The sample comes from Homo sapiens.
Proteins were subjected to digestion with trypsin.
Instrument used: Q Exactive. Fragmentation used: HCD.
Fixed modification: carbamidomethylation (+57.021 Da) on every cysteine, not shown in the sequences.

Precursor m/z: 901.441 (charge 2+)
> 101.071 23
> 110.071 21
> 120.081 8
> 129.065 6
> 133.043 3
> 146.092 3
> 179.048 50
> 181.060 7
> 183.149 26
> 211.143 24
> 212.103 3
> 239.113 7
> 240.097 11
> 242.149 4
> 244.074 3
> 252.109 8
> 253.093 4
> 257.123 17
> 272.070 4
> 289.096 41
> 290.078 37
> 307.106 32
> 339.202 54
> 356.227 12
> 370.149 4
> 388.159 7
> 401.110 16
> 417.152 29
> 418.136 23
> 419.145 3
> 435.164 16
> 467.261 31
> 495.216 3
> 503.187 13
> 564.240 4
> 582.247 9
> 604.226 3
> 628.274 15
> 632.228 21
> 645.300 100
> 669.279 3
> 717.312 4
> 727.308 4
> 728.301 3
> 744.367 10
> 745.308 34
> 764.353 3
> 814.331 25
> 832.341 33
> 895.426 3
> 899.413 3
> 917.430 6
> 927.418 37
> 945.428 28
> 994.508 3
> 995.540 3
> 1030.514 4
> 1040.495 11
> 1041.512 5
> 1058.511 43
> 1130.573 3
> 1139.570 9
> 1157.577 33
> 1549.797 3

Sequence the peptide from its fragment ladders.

Precursor at m/z 901.441 and 2+, hence neutral mass 1800.867 Da.

y-ion ladder, read starting at the C-terminus, from H2O plus a proton (19.018):
y1 179.048: +160.030 = C(+57.02)
y2 307.106: +128.058 = Q
y3 435.164: +128.058 = Q
y5 645.300: +210.136 = perhaps L/I + P (order unknown)
y6 744.367: +99.067 = V
Last y ion to MH+: 1057.51 = a gap, not read here

The b series goes from the N-terminus, and its starting value is a proton (1.007):
b(n) 388.159: +387.152 = a gap, not read here
b(n) 503.187: +115.028 = D
b(n) 632.228: +129.041 = E
b(n) 745.308: +113.080 = L/I
b(n) 832.341: +87.033 = S
b(n) 945.428: +113.087 = L/I
b(n) 1058.511: +113.083 = L/I
b(n) 1157.577: +99.066 = V

Partial sequence: <gap 387.152>DELSLLV<gap 210.136>QQC. Read L as L or I.

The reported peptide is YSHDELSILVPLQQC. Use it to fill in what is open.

Gap 387.152 -> YSH (387.154)
Gap 210.136 -> PL (210.137)
Whole peptide: calculated 1800.872 Da, measured 1800.867.

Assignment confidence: high
Interpreted peaks: {"y1 +C": 179.05, "y2 +Q": 307.11, "y3 +Q": 435.16, "y5 +PL": 645.30, "y6 +V": 744.37, "b3 +YSH": 388.16, "b4 +D": 503.19, "b5 +E": 632.23, "b6 +L": 745.31, "b7 +S": 832.34, "b8 +I": 945.43, "b9 +L": 1058.51, "b10 +V": 1157.58, "y2-H2O": 289.10, "y2-NH3": 290.08, "y3-H2O": 417.15, "y3-NH3": 418.14, "y5-NH3": 628.27, "b3-H2O": 370.15, "b6-H2O": 727.31, "b7-H2O": 814.33, "b8-H2O": 927.42, "b9-H2O": 1040.50, "b10-H2O": 1139.57, "a6": 717.31, "a8": 917.43, "a9": 1030.51, "int(PL-CO)": 183.15, "int(PL)": 211.14, "int(LQ)": 242.15, "int(HD)": 253.09, "int(QQ)": 257.12, "int(PLQ)": 339.20, "int(PLQQ)": 467.26, "int(HDEL)": 495.22, "immonium Q": 101.07, "immonium H": 110.07, "immonium C(cam)": 133.04}